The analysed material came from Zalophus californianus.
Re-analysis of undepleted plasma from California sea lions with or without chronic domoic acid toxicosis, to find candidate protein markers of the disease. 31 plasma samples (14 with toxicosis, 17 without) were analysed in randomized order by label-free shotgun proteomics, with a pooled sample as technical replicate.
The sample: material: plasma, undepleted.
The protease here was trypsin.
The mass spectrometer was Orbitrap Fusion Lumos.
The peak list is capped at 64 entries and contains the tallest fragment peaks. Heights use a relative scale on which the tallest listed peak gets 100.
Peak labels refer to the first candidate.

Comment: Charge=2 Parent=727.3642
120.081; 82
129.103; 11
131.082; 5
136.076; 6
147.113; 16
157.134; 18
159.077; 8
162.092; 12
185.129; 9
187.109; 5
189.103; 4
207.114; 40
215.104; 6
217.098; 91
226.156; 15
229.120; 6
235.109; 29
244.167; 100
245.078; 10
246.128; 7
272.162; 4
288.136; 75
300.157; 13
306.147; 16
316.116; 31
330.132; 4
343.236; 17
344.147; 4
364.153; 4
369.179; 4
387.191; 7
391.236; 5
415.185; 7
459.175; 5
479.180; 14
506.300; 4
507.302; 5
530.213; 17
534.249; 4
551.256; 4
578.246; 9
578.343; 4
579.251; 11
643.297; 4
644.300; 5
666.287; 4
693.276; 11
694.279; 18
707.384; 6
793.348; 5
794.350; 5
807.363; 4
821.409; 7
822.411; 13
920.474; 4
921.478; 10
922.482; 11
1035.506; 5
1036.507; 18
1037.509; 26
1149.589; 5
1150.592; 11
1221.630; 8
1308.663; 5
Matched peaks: 147.113 y1; 244.167 y2; 343.236 y3; 506.300 y4; 821.409 y7; 920.474 y8; 1035.506 y9; 235.109 b2; 306.147 b3; 129.103 y1-H2O; 226.156 y2-H2O; 217.098 b2-H2O; 288.136 b3-H2O; 207.114 a2; 131.082 internal SA-CO; 157.134 internal AL-CO; 159.077 internal SA; 185.129 internal AL; 187.109 internal DV-CO; 215.104 internal DV; 229.120 internal LD; 245.078 internal DE; 272.162 internal SAL; 300.157 internal ALD; 316.116 internal DEA; 330.132 internal DVD; 344.147 internal VDE; 364.153 internal EAY; 387.191 internal SALD; 415.185 internal VDEA; 459.175 internal DVDE; 479.180 internal DEAY; 120.081 immonium F; 136.076 immonium Y
Match: FSALDVDEAYVPK - 0.99
Calculated monoisotopic mass: 1452.7137 Da
Precursor error: +0.1 ppm
Intensity explained: 73%
Neutral mass: 1452.714 Da